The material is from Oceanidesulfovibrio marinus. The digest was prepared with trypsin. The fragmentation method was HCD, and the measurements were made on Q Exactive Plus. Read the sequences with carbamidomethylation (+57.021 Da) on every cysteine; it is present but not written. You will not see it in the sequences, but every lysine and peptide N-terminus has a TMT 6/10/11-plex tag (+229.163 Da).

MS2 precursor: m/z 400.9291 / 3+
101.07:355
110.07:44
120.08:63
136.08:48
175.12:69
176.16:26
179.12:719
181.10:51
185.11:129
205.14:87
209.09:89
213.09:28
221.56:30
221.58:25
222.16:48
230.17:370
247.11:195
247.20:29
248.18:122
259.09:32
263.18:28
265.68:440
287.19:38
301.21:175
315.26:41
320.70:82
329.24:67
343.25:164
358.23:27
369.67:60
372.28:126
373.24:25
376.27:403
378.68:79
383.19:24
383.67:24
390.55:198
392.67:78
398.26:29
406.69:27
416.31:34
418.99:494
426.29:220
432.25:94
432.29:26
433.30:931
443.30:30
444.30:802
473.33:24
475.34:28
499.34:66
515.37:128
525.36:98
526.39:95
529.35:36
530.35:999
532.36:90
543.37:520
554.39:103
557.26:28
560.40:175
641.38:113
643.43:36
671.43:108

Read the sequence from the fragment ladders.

The precursor appears at m/z 400.9291 with charge 3+; its neutral mass is 1199.765 Da.

Beginning at water plus a proton (19.018), read the y ions from the C-terminus:
y1 376.27: +357.25 = K(+229.16)
y2 433.30: +57.03 = G
y3 530.35: +97.05 = P
What remains between the final y ion and the whole peptide (MH+)? 670.42 = a gap, left open

Starting from a proton (1.007), the b series reads from the N-terminus:
b1 343.25: +342.24 = L/I with the terminal +229.16
b2 444.30: +101.05 = T
b3 543.37: +99.07 = V
b4 671.43: +128.06 = Q
Last b ion to whole peptide (MH+, less water): 511.33 = a gap, left open

Answer: the peptide is LTVQPGK, with calculated mass 1199.764 Da. Caveat: nothing in these steps tells L from I.

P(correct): 0.99
Peak identities: 530.35 is y3, 433.30 is y2, 444.30 is b2, 543.37 is b3, 265.68 is y3 2+, 376.27 is y1, 230.17 is whole tag, 101.07 is immonium Q, 426.29 is b2-H2O, 343.25 is b1, 515.37 is a3, 641.38 is y4-NH3, 671.43 is b4, 525.36 is b3-H2O, 315.26 is a1, 643.43 is a4, 416.31 is a2